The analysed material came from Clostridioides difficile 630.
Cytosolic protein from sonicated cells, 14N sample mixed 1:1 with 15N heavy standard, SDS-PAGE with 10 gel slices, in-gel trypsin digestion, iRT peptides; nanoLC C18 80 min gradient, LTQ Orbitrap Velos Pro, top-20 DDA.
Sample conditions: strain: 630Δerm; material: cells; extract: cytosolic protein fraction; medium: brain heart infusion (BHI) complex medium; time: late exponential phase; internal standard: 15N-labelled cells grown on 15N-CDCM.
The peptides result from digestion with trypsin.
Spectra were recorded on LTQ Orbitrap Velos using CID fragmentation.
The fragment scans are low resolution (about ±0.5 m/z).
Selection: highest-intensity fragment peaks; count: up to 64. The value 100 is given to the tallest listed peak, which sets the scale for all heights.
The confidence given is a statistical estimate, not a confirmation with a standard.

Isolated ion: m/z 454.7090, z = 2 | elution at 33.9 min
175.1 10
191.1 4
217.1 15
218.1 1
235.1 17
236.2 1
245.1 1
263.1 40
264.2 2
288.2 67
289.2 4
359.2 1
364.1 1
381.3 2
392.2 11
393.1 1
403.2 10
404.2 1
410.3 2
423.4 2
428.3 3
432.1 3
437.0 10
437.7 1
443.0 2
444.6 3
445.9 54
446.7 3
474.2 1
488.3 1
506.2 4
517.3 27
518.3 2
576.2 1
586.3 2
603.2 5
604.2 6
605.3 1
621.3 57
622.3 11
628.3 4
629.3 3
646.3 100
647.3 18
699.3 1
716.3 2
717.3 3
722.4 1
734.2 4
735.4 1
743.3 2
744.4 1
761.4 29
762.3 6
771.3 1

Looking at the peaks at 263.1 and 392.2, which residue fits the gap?
Gap: 129.1 | Match: glutamate (E) | Residue mass: 129.0

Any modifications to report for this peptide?
Negative.

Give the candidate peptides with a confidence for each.
#1 FDENDIR	secure, 99%

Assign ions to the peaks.
y5 (646.3), y2 (288.2), b5 (621.3), p-H2O 2+ (445.9), b2 (263.1), y6 (761.4), y4 (517.3), y5 M+1 (647.3), a2 (235.1), b3 (392.2), b5 M+1 (622.3), y3 (403.2), y1 (175.1), y6 M+1 (762.3), b5-NH3 (604.2), b5-H2O (603.2), b4 (506.2), y5-H2O (628.3), b6 (734.2), b6-NH3 (717.3), y6-H2O (743.3), y4 M+1 (518.3), b3 M+1 (393.1), b5-NH3 M+1 (605.3), y3 M+1 (404.2), b6 M+1 (735.4)

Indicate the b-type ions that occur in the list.
b2, b3, b4, b5 and b6.

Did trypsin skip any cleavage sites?
No site was missed.